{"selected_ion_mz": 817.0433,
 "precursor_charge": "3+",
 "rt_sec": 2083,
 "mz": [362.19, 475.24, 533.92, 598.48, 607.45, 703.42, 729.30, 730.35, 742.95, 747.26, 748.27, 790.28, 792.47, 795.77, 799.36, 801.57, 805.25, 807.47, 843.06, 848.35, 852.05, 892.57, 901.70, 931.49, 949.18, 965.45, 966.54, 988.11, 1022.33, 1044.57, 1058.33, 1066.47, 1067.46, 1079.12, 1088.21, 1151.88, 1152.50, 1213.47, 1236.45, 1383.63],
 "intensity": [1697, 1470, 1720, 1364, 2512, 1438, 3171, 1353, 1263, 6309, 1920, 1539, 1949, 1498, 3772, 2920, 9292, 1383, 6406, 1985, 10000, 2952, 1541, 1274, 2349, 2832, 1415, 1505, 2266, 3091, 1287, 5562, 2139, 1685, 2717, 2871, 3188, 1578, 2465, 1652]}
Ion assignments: 362.19 y4; 475.24 y5 +L; 703.42 y7 +DL; 965.45 y9 +M[+15.9949]D; 1066.47 y10 +T; 533.92 y10^2+; 1213.47 y11 +F; 607.45 y11^2+; 801.57 y15^2+; 852.05 y16^2+ +T; 901.70 y17^2+ +V; 747.26 b8; 848.35 b9 +T; 1236.45 b13; 1383.63 b14 +F; 742.95 b15^2+ +T; 931.49 b18^2+ +M[+15.9949]DD; 988.11 b19^2+ +L; 1044.57 b20^2+ +L; 1088.21 b21^2+ +S; 1152.50 b23^2+ +GA; 792.47 y15-H2O^2+; 843.06 y16-H2O^2+; 892.57 y17-H2O^2+; 729.30 b8-H2O; 807.47 b16-H2O^2+; 1079.12 b21-H2O^2+; 730.35 b8-H2O iso1; 748.27 b8 iso1; 966.54 y9 iso1; 1067.46 y10 iso1
Candidate: GDGSAM[+15.9949]LVTTTDAFTM[+15.9949]DDLLSGAK
Chance of being right: 90%
Mods: oxidation on M6 and oxidation on M16
Share of listed intensity explained: 76%
Cleavages seen: 12 of 23
Protein's organism: Mycobacterium tuberculosis
Neutral mass: 2448.108 Da

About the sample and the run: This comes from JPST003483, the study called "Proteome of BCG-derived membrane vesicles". The sample is from Mycobacterium tuberculosis variant bovis BCG. The sample: strain: BCG; material: membrane vesicles; extract: SDS-PAGE in-gel tryptic digest. Cleaved with trypsin. Data acquired on LTQ Orbitrap Velos Pro. Fragment m/z values are accurate only to about 0.5.